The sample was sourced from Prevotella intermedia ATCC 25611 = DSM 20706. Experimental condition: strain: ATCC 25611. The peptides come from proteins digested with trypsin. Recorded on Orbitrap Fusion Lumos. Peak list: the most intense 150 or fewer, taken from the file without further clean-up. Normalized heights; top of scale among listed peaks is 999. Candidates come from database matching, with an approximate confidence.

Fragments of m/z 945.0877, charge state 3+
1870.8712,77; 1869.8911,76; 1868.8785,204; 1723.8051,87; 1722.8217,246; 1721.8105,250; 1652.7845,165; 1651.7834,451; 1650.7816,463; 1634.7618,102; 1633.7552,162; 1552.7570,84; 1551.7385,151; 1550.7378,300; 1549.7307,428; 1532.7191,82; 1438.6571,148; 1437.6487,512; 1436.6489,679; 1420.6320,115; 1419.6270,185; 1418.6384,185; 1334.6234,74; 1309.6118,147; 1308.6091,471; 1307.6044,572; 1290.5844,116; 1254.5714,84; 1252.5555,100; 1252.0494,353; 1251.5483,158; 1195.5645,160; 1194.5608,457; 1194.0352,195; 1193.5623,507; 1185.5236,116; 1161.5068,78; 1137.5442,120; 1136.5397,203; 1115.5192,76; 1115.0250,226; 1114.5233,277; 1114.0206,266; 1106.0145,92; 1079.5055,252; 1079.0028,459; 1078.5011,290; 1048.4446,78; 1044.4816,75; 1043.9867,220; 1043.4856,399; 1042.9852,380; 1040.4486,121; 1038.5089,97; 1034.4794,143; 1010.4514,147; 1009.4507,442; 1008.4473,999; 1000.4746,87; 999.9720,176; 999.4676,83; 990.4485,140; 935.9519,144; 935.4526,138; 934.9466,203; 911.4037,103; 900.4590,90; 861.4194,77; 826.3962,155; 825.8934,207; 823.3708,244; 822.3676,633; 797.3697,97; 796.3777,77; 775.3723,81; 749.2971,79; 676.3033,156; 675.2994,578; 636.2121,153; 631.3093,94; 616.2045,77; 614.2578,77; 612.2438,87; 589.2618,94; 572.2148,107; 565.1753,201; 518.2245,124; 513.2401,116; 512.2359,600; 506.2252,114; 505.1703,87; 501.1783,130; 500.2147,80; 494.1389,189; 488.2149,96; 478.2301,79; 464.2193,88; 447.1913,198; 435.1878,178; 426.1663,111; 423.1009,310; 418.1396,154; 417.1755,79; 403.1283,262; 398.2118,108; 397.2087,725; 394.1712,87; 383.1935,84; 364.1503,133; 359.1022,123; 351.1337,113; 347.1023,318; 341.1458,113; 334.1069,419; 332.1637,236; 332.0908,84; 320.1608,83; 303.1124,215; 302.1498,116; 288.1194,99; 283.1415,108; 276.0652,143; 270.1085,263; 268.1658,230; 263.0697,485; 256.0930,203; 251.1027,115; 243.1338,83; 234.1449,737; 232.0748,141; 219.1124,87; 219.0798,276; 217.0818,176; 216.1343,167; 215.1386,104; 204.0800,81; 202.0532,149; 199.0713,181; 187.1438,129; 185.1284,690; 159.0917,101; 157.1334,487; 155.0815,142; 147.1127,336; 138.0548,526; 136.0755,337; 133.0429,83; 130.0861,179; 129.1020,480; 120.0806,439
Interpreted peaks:
  120.08 Imm-F
  129.10 y1-H2O
  130.09 y1-NH3
  133.04 Imm-C(cam)
  136.08 Imm-Y
  147.11 y1
  157.13 a2
  159.09 Imm-W
  185.13 b2
  187.14 int TL-CO
  199.07 int SE-H2O
  204.08 int C(cam)A-CO
  215.14 int TL
  216.13 y2-H2O
  217.08 int SE
  219.08 int AM(ox)
  219.11 int FA
  232.07 int C(cam)A
  234.14 y2
  243.13 int LE
  251.10 int YS
  263.07 int M(ox)D
  268.17 b3-CH4SO
  270.11 int ASE-H2O
  276.07 int DC(cam)
  288.12 int ASE
  302.15 int FAT-H2O
  303.11 int C(cam)AA
  320.16 int FAT
  332.16 b3
  334.11 int AM(ox)D
  347.10 int DC(cam)A
  364.15 int SEF
  383.19 b4-CH4SO
  397.21 y3
  398.21 y3+i
  418.14 int DC(cam)AA
  423.10 int M(ox)DC(cam)
  426.17 int FYD
  435.19 int ASEF
  447.19 b4
  494.14 int AM(ox)DC(cam)
  512.24 y4
  513.24 y4+i
  612.24 int WFYD
  614.26 b6-CH4SO
  675.30 y5
  676.30 y5+i
  749.30 b7
  775.37 y12²⁺
  822.37 y6
  823.37 y6+i
  825.89 y13²⁺
  826.40 y13²⁺+i
  861.42 y14²⁺
  934.95 y15²⁺
  935.45 y15²⁺+i
  935.95 y15²⁺+2i
  999.47 y16²⁺
  999.97 y16²⁺+i
  1000.47 y16²⁺+2i
  1008.45 y7
  1009.45 y7+i
  1010.45 y7+2i
  1034.48 y17-NH3²⁺
  1042.99 y17²⁺
  1043.49 y17²⁺+i
  1043.99 y17²⁺+2i
  1044.48 y17²⁺+3i
  1048.44 b10-CH4SO
  1078.50 y18²⁺
  1079.00 y18²⁺+i
  1079.51 y18²⁺+2i
  1114.02 y19²⁺
  1114.52 y19²⁺+i
  1115.03 y19²⁺+2i
  1115.52 y19²⁺+3i
  1136.54 y8
  1137.54 y8+i
  1161.51 b20²⁺
  1185.52 y20-NH3²⁺
  1193.56 y9
  1194.04 y20²⁺
  1194.56 y9+i
  1195.56 y9+2i
  1251.55 y21²⁺
  1252.05 y21²⁺+i
  1252.56 y21²⁺+2i
  1290.58 y10-NH3
  1307.60 y10
  1308.61 y10+i
  1309.61 y10+2i
  1418.64 y11-H2O
  1436.65 y11
  1437.65 y11+i
  1438.66 y11+2i
  1532.72 y12-NH3
  1549.73 y12
  1550.74 y12+i
  1551.74 y12+2i
  1633.76 y13-NH3
  1634.76 y13-NH3+i
  1650.78 y13
  1651.78 y13+i
  1652.78 y13+2i
  1721.81 y14
  1722.82 y14+i
  1868.88 y15
  1869.89 y15+i
Top hit: IAM(ox)DC(cam)AASEFATLENGKWFYDYSK, probability 99%
Modified residues: oxidation on M3 and carbamidomethylation on C5; Chemical formula: C127H181N29O41S2; Organism: Prevotella intermedia; Residues whose order the peaks leave open: I1-A2